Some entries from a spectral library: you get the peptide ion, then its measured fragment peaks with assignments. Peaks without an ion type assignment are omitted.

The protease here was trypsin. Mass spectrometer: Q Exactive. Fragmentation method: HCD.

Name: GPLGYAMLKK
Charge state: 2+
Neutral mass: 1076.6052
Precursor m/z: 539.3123
idx	m/z (Th)	RelativeIntensity	Ion
1	127.087	72	a2
2	129.102	100	y1-H2O
3	130.086	19	y1-NH3
4	136.076	81	immonium Y
5	147.113	20	y1
6	155.082	53	b2
7	250.155	6	b3-H2O
8	268.166	7	b3
9	275.208	10	y2
10	292.129	22	int GYA
11	325.186	8	b4
12	810.456	19	y7
13	923.536	8	y8
Match confidence: 98%

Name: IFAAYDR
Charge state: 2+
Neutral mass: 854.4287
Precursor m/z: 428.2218
idx	m/z (Th)	RelativeIntensity	Ion
1	120.081	100	immonium F
2	136.076	41	immonium Y
3	143.081	3	int AA
4	157.108	4	y1-H2O
5	158.092	14	y1-NH3
6	175.119	60	y1
7	191.118	4	int FA-CO
8	219.113	3	int FA
9	233.165	22	a2
10	261.160	6	b2
11	273.119	5	y2-NH3
12	279.097	2	int YD
13	290.148	3	y2
14	436.184	4	y3-NH3
15	453.211	2	y3
16	524.249	6	y4
17	595.283	27	y5
18	742.345	12	y6
Match confidence: 99%